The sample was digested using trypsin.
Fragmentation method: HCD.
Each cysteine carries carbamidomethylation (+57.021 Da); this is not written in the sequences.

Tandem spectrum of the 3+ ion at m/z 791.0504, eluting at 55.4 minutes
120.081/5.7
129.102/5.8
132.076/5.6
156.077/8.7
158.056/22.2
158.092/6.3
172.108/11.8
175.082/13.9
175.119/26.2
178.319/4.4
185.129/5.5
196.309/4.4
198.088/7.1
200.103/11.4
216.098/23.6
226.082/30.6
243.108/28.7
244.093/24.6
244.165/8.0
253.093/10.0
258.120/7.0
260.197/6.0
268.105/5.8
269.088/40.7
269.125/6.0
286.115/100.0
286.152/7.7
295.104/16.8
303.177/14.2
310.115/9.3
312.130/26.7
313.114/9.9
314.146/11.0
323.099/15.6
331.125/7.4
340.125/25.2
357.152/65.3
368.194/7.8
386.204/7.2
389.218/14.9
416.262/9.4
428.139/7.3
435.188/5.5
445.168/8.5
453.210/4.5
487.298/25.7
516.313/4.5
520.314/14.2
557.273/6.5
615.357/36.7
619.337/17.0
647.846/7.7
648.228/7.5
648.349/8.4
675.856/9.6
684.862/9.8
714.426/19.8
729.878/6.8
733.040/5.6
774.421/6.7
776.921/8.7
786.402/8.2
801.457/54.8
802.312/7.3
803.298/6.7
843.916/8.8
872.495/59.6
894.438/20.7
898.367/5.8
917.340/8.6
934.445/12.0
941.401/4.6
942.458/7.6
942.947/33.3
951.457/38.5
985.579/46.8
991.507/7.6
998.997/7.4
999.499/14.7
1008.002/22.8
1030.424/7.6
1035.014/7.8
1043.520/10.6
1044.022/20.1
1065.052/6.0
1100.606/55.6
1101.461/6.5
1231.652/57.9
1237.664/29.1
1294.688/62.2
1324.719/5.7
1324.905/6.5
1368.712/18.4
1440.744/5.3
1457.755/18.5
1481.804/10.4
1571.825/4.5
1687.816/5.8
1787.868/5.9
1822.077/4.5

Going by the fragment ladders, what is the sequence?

The neutral mass calculated from the precursor m/z 791.0504 and charge 3+ is 2370.129 Da.

The y series is read from the C-terminus and starts from water plus a proton (19.018):
y1 175.119: +156.101 = R
y2 303.177: +128.058 = Q
y3 416.262: +113.085 = L/I
y4 487.298: +71.036 = A
y5 615.357: +128.059 = Q
y6 714.426: +99.069 = V
y7 801.457: +87.031 = S
y8 872.495: +71.038 = A
y9 985.579: +113.084 = L/I
y10 1100.606: +115.027 = D
y11 1237.664: +137.058 = H
y12 1294.688: +57.024 = G
y13 1457.755: +163.067 = Y
y(n) 1787.868: +330.113 = a gap, not read here
Intact peptide (MH+) less the final y ion: 583.27 = a gap, not read here

The b ions, taken from the N-terminus, build up from a proton (1.007):
b1 158.056: +157.049 = N with the terminal +43.01
b2 286.115: +128.059 = Q
b3 357.152: +71.037 = A

Across the two ladders, b 357.152 to the complement of y 1787.868: 227.12 = a gap that could be A + R, or L/I + N, or Q + V

Sequence with mass gaps: [+43.0058]-NQA[227.12][330.113]YGHDLASVQALQR. Each L may be isoleucine.

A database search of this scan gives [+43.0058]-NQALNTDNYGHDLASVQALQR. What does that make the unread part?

227.12 Da is LN, whose residues add up to 227.127.
330.113 Da is TDN, whose residues add up to 330.118.
Whole peptide: calculated 2370.131 Da, measured 2370.129.

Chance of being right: 99%
Assignments: b1 = 158.056; y1-NH3 = 158.092; int(QA-CO) = 172.108; y1 = 175.119; int(AL) = 185.129; int(NT-H2O) = 198.088; int(QA) = 200.103; int(NT) = 216.098; int(HD) = 253.093; a2 = 258.120; b2-H2O = 268.105; b2-NH3 = 269.088; b2 = 286.115; y2-NH3 = 286.152; y2 = 303.177; int(GHD) = 310.115; int(NTD-H2O) = 313.114; int(NTD) = 331.125; b3-NH3 = 340.125; b3 = 357.152; int(ASVQ) = 386.204; y3 = 416.262; int(NTDN) = 445.168; b4-NH3 = 453.210; y4 = 487.298; y5 = 615.357; y11^2 = 619.337; y12^2 = 647.846; y12^2 13C = 648.349; y6 = 714.426; y14^2 = 786.402; y7 = 801.457; y15^2 = 843.916; y8 = 872.495; y16^2 = 894.438; y17-H2O^2 = 942.458; y17-NH3^2 = 942.947; y17^2 = 951.457; y9 = 985.579; y18-H2O^2 = 998.997; y18-H2O^2 13C = 999.499; y18^2 = 1008.002; y19-NH3^2 = 1035.014; y19^2 = 1043.520; y19^2 13C = 1044.022; y10 = 1100.606; y11 = 1237.664; y12 = 1294.688; y13 = 1457.755; y16 = 1787.868